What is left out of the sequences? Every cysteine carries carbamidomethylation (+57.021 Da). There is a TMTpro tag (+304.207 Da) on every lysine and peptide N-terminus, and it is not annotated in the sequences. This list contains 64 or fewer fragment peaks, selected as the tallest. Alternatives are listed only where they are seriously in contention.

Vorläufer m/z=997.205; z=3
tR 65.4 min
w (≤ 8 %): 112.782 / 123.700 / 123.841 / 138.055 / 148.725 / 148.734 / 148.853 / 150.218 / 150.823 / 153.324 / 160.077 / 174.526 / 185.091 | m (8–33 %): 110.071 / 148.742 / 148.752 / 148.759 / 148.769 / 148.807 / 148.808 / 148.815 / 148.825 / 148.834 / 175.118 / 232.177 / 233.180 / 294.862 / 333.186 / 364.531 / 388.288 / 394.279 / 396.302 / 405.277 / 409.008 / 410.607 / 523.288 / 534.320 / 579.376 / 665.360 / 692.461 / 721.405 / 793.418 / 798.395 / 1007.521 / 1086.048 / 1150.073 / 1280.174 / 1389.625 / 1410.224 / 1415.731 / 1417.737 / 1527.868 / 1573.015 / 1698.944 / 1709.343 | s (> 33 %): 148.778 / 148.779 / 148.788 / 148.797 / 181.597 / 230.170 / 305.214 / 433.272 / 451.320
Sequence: QTMQVDEHARPQTTLEQLQK
ID confidence: probable
Also possible: none
Theoretical neutral mass: 2988.5948 Da; Taxon: Mus musculus; Observed mass: 2988.593 Da
Explained peaks: y1 = 451.320, y2 = 579.376, y3 = 692.461, b1 = 433.272, b2 = 534.320, b3 = 665.360, b4 = 793.418, b6 = 1007.521, a1 = 405.277, imm H = 110.071, whole tag = 305.214

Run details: The biological source of the sample is Mus musculus. Conditions of this sample: material: liver; mixed channels: liver from 8 mouse strains (129S1/SvImJ, A/J, C57BL/6J, CAST/EiJ, NOD/ShiLtJ, NZO/HlLtJ, PWK/PhJ, WSB/EiJ). Proteins were subjected to digestion with trypsin. Instrument = Orbitrap Eclipse; fragmentation = HCD.